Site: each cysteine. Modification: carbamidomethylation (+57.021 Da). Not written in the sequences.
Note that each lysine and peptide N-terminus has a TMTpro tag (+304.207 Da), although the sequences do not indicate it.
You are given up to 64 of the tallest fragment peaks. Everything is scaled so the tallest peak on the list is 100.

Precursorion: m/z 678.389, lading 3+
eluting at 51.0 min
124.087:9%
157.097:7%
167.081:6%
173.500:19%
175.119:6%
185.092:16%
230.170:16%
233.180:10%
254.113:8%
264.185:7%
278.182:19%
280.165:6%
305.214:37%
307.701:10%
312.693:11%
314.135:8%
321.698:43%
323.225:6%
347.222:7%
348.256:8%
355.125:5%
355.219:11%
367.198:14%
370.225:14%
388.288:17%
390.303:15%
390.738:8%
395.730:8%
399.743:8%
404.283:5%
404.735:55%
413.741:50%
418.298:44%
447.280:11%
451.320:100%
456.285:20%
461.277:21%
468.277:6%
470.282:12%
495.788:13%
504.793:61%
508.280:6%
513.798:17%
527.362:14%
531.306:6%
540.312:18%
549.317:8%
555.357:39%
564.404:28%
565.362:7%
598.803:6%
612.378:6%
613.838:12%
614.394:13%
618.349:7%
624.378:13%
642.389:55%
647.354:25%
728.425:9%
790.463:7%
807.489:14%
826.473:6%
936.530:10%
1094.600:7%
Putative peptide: LHSPSLSAEENLK (99%)
PTMs: only the fixed ones; Share of listed intensity explained: 71%; Protein match: 6-pyruvoyl tetrahydrobiopterin synthase (Pts, P27213); Location: 25-37; Measured neutral mass: 2032.145 Da
Annotated peaks:
mz,ion
451.32,y(1)+
564.40,y(2)+
807.49,y(4)+
936.53,y(5)+
1094.60,y(7)+
418.30,b(1)+
555.36,b(2)+
278.18,b(2)++
642.39,b(3)+
321.70,b(3)++
370.23,b(4)++
826.47,b(5)+
413.74,b(5)++
470.28,b(6)++
513.80,b(7)++
549.32,b(8)++
613.84,b(9)++
790.46,y(4)-NH3+
624.38,b(3)-H2O+
312.69,b(3)-H2O++
404.74,b(5)-H2O++
461.28,b(6)-H2O++
504.79,b(7)-H2O++
540.31,b(8)-H2O++
390.30,a(1)+
527.36,a(2)+
614.39,a(3)+
157.10,int SP-CO
167.08,int SP-H2O
185.09,int SP
305.21,whole tag

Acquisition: Sampled organism(s): Rattus norvegicus. Digestion enzyme: trypsin. Acquired on Orbitrap Fusion with HCD.